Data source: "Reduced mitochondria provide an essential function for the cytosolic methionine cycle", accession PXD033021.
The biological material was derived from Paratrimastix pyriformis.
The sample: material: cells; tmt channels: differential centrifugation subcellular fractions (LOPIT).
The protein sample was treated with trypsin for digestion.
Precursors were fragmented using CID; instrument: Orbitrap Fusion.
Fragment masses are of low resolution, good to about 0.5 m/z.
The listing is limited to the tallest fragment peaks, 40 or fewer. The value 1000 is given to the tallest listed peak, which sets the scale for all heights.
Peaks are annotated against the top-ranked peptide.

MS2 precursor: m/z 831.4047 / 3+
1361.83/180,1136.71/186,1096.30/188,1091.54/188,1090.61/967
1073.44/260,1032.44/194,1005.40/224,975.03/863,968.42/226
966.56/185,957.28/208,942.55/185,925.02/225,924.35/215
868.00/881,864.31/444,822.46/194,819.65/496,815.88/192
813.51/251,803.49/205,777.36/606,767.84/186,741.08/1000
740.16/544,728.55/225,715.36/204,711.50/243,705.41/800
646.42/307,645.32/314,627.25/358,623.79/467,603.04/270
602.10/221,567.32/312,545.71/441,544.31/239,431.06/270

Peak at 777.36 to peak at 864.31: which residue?
A gap of 86.95 fits serine (S), residue mass 87.03.

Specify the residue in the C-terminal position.
The residue is arginine (R).

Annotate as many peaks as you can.
567.32 y5 | 777.36 y7 | 864.31 y8 | 1090.61 y10 | 545.71 y10(2+) | 603.04 y11(2+) | 868.00 y16(2+) | 924.35 y17(2+) | 975.03 y18(2+) | 1096.30 y20(2+) | 431.06 b3 | 544.31 b4 | 645.32 b5 | 1073.44 b9 | 627.25 b5-H2O | 942.55 b8-H2O | 1091.54 y10 M+1

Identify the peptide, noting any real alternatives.
(ac)-MQELTLSDLQSNPESPLYAASR (prob. 0.99)

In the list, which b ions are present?
b3, b4, b5 and b9.

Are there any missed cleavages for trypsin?
None.

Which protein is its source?
RNA helicase (PAPYR_8073, A0ABQ8UBL3), residues 1 to 22.

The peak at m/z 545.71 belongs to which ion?
m/z 545.71 is y10(2+): the last 10 residues (PESPLYAASR), charge 2+.